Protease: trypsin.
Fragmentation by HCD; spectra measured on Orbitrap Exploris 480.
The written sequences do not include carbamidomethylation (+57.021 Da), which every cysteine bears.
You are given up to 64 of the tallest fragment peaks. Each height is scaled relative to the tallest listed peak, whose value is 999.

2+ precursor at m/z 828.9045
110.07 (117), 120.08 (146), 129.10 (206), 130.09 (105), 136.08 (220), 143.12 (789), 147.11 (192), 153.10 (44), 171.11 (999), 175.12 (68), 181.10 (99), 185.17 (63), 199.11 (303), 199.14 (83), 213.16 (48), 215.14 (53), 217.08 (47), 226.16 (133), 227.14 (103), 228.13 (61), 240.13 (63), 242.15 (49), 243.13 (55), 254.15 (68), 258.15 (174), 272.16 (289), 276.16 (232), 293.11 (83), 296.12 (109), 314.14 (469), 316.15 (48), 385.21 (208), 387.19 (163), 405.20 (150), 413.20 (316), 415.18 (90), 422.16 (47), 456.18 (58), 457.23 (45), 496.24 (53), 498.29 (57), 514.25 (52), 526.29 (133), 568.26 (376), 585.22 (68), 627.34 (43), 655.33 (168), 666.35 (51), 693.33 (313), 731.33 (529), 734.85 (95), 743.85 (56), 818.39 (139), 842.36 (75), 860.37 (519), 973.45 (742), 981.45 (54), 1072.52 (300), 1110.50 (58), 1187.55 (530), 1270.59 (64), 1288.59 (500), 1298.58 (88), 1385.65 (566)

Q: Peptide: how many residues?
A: A total of 14 residues.

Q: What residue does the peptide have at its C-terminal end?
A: It is lysine (K).

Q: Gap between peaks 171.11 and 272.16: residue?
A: The difference is 101.05, which corresponds to threonine (T), residue mass 101.05.

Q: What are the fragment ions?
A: {"129.10": "y1-H2O", "130.09": "y1-NH3", "136.08": "Imm-Y", "143.12": "a2", "147.11": "y1", "153.10": "b2-H2O", "171.11": "b2", "181.10": "internal-TP-H2O", "185.17": "internal-VL-CO", "199.11": "internal-TP", "213.16": "internal-VL", "215.14": "internal-LT", "217.08": "internal-TD", "243.13": "internal-LE", "254.15": "b3-H2O", "258.15": "y2-H2O", "272.16": "b3", "276.16": "y2", "293.11": "internal-EY", "296.12": "internal-PTD-H2O", "314.14": "internal-PTD", "316.15": "internal-TDV", "387.19": "y3-H2O", "405.20": "y3", "413.20": "internal-PTDV", "415.18": "internal-TPTD", "422.16": "internal-YEE", "456.18": "internal-EYY", "457.23": "internal-DVLE", "526.29": "internal-PTDVL", "568.26": "y4", "585.22": "internal-EYYE", "655.33": "internal-PTDVLE", "666.35": "b7-H2O", "693.33": "y11 2+", "731.33": "y5", "734.85": "y12-H2O 2+", "743.85": "y12 2+", "842.36": "y6-H2O", "860.37": "y6", "973.45": "y7", "1072.52": "y8", "1187.55": "y9", "1270.59": "y10-H2O", "1288.59": "y10", "1385.65": "y11"}

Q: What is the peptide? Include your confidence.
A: GLTPTDVLEYYEEK
Assignment confidence: confident

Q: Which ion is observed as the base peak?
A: m/z 171.11 is identified as b2, representing the first 2 residues (GL), charge 1+.

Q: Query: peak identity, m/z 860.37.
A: The annotation at m/z 860.37 is y6, which stands for the last 6 residues (EYYEEK), charge 1+.

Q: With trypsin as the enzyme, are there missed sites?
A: It has none.